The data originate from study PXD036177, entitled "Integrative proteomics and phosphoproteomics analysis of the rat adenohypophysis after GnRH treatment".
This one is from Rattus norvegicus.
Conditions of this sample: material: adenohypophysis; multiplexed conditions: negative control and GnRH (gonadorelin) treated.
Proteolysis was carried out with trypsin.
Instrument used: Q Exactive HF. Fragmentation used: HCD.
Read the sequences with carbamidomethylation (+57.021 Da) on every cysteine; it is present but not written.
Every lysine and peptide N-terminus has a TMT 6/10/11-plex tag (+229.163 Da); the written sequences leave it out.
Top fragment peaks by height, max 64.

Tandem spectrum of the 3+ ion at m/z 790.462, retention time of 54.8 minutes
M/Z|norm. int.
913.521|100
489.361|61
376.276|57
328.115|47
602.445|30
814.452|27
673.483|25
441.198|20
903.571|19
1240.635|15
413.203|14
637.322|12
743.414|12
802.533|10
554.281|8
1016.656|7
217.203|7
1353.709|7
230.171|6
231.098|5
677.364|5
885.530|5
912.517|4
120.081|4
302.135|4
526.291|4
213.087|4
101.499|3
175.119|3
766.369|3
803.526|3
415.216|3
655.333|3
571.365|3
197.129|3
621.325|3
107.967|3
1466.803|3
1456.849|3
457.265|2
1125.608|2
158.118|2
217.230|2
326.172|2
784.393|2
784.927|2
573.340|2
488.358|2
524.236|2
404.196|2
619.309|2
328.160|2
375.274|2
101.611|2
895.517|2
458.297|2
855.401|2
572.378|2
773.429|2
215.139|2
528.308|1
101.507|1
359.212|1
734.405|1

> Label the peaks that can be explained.
y1 +K 376.276
y2 +L 489.361
y3 +I 602.445
y4 +A 673.483
y5 +E 802.533
y6 +T 903.571
y7 +L 1016.656
y11 1456.849
b1 +E 359.212
b3 +VL 571.365
b5 +GD 743.414
b6 +A 814.452
b7 +V 913.521
b9 +PD 1125.608
b10 +D 1240.635
b11 +I 1353.709
b12 +L 1466.803
b7-H2O 895.517
a7 885.530
int(VP) 197.129
int(PD) 213.087
int(LT) 215.139
int(TE) 231.098
int(TEA) 302.135
int(PDD) 328.115
int(LTEA) 415.216
int(PDDI) 441.198
int(ILTE) 457.265
int(PDDIL) 554.281
int(PDDILT) 655.333
whole tag 230.171

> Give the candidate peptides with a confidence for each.
EVLGDAVPDDILTEAILK, probability 0.99

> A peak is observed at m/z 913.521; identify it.
The ion at m/z 913.521 is b7, corresponding to the first 7 residues (EVLGDAV), charge 1+.

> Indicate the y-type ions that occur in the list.
y1, y2, y3, y4, y5, y6, y7 and y11.